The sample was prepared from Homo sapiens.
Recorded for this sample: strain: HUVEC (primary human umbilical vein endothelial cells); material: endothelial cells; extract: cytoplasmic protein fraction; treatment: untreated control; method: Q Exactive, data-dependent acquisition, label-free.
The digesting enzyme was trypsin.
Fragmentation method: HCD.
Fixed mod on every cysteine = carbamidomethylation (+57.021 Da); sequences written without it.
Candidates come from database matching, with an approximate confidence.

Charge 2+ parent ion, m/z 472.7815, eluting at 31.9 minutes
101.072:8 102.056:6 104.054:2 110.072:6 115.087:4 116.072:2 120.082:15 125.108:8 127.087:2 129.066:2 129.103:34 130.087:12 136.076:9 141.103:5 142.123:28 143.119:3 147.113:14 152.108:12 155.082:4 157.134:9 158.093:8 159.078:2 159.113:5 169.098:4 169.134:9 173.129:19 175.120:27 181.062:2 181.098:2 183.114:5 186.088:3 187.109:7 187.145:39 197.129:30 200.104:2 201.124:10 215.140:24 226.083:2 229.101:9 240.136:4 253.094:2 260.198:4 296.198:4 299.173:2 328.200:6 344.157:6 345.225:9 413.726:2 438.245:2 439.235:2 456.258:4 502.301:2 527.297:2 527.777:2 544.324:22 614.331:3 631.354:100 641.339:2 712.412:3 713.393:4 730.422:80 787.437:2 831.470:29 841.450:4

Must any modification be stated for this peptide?
No, there is none to report.

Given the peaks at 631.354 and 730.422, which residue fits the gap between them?
The residue mass of valine (V) is 99.068, which matches the gap of 99.068.

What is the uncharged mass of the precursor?
The neutral mass is 943.548 Da, from (m/z − 1.00728) × 2.

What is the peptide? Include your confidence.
{"LTVSAQGIR": 0.99}

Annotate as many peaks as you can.
101.07	imm Q
158.09	y1-17
159.08	internal-SA
159.11	internal-VS-28
169.10	internal-VS-18
173.13	internal-TV-28
175.12	y1
183.11	internal-TV-18
186.09	internal-QG
187.11	internal-VS
187.15	a2
197.13	b2-18
200.10	internal-AQ
201.12	internal-TV
215.14	b2
296.20	b3-18
299.17	internal-QGI
328.20	y3-17
344.16	internal-SAQG
345.23	y3
456.26	y4-17
527.30	y5-17
544.32	y5
614.33	y6-17
631.35	y6
712.41	y7-18
713.39	y7-17
730.42	y7
831.47	y8

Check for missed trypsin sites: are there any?
Zero.

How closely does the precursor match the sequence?
The m/z calculates to 472.7798, so the error is +3.6 ppm.

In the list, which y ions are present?
y1, y3, y5, y6, y7 and y8.

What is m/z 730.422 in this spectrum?
At m/z 730.422 the ion is y7, which denotes the last 7 residues (VSAQGIR), charge 1+.